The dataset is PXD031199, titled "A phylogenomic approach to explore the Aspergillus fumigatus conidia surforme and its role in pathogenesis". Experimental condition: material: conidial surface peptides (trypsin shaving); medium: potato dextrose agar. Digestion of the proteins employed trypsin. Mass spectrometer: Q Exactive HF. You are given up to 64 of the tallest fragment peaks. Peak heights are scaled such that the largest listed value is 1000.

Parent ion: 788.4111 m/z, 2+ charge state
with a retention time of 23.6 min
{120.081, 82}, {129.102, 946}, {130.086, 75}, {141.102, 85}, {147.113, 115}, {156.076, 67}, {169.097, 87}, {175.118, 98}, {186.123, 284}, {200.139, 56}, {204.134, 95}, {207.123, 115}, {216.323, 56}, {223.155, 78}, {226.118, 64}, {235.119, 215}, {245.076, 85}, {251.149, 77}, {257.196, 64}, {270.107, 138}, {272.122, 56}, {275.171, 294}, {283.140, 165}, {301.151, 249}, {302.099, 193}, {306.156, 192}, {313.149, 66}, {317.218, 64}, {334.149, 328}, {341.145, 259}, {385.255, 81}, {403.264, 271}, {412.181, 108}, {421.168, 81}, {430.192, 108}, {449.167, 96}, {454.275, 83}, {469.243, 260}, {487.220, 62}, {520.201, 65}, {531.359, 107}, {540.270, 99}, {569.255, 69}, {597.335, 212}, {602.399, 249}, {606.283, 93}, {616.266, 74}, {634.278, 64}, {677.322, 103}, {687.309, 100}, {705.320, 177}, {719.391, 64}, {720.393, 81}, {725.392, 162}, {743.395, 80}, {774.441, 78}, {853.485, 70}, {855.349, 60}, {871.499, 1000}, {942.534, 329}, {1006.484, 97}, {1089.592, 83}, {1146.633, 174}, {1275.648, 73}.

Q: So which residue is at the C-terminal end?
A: K (lysine).

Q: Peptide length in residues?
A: Number of residues: 16.

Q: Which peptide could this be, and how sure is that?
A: GKDEGFAPGDAKKGAK
Confidence: 0.99

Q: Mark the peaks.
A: y9 871.50, y1-H2O 129.10, y10 942.53, y3 275.17, b2 186.12, y4 403.26, PGDAK internal 469.24, APGD internal 341.15, b3 301.15, y6 602.40, PGDAKK internal 597.34, DEG internal 302.10, b7 705.32, y12 1146.63, b3-H2O 283.14, PGD internal 270.11, y1 147.11, b4-H2O 412.18, b4 430.19, y5 531.36, a7 677.32, b7-H2O 687.31, DEGF internal 449.17, a6 606.28, b2-NH3 169.10, DE internal 245.08, y11 1089.59, imm(F) 120.08, y4-H2O 385.26, y8 774.44, y1-NH3 130.09, b6-H2O 616.27, y13 1275.65, y9-H2O 853.49, KK internal 257.20, b6 634.28, APG internal 226.12, b5 487.22, y2-H2O 200.14